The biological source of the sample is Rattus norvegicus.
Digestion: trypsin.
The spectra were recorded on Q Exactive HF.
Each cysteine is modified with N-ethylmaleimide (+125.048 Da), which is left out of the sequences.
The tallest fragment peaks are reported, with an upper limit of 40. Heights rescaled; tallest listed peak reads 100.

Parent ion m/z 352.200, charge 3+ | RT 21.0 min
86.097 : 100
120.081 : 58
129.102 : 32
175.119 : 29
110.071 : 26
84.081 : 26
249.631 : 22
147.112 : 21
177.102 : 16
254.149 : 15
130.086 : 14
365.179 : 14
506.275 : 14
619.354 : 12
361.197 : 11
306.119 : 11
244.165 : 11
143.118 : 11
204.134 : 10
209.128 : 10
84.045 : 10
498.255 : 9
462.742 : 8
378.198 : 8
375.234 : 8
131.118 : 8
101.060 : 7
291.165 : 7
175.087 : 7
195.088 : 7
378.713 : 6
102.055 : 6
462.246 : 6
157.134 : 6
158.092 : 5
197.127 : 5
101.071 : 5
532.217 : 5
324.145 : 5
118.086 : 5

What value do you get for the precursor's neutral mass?
1053.578 Da, where the mass equals 3 times (m/z − 1.00728).

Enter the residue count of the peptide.
It has 9 residues.

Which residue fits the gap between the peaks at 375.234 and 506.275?
Here the gap is 131.041, a match for methionine (M) with its residue mass of 131.040.

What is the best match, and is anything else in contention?
* LQGHLMTVR, probability 99%

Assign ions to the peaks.
175.119 y1, 375.234 y3, 506.275 y4, 619.354 y5, 378.713 y6++, 158.092 y1-NH3, 462.246 y8-H2O++, 462.742 y8-NH3++, 84.045 imm(Q-NH3), 86.097 imm(L/I), 101.071 imm(Q), 110.071 imm(H)

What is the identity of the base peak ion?
mz=86.097; ion=imm(L/I); description=the immonium ion of leucine or isoleucine

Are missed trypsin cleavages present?
It has none.

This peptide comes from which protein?
Thrombomodulin (Thbd, O35370), residues 55 to 63; it is shared, with other genes numbering 1.

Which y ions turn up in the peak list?
y1, y3, y4, y5 and y6.